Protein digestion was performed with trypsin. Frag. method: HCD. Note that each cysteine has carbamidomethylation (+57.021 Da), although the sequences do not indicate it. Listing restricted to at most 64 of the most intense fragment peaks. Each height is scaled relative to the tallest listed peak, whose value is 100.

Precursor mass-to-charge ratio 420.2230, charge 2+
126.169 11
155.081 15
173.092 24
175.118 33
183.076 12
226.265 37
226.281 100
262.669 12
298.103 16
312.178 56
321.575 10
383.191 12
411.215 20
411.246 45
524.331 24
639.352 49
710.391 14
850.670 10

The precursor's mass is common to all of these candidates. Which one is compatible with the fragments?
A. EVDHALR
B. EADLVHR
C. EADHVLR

It is B, EADLVHR. The matched b and y ions number 2 for A, 7 for B and 5 for C.

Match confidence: 99%
Fragment annotation: a2 (173.092), y1 (175.118), b2-H2O (183.076), y4²⁺ (262.669), b3-H2O (298.103), y2 (312.178), precursor-H2O²⁺ (411.215), y3 (411.246), y4 (524.331), y5 (639.352), y6 (710.391)